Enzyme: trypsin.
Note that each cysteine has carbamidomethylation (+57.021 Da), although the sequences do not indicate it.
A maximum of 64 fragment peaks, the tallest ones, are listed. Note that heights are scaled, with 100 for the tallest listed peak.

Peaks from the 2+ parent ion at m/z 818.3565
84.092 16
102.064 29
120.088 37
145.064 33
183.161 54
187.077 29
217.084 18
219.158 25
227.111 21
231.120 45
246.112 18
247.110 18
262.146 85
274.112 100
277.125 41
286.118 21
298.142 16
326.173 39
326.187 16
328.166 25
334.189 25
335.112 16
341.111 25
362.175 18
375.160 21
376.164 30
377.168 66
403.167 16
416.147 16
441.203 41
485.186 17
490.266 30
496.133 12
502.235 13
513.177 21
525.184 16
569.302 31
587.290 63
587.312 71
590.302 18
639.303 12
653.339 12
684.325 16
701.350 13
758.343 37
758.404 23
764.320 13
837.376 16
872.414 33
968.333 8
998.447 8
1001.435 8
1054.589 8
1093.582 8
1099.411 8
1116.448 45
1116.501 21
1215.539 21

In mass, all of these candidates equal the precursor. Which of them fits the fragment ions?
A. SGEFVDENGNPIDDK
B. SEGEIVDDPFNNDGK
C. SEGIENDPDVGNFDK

Select A (SGEFVDENGNPIDDK).

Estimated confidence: near certain, 99%
Labelled peaks: 145.064 [b2], 187.077 [internal-GE], 246.112 [a3], 262.146 [y2], 274.112 [b3], 277.125 [internal-EF], 286.118 [internal-NGN], 326.173 [internal-PID], 362.175 [internal-FVD], 377.168 [y3], 403.167 [b4-H2O], 416.147 [internal-DENG], 441.203 [internal-PIDD], 490.266 [y4], 502.235 [b5-H2O], 569.302 [y5-H2O], 587.312 [y5], 684.325 [y6-NH3], 701.350 [y6], 758.343 [y7], 764.320 [b7], 872.414 [y8], 1001.435 [y9], 1099.411 [y10-NH3], 1116.501 [y10], 1215.539 [y11]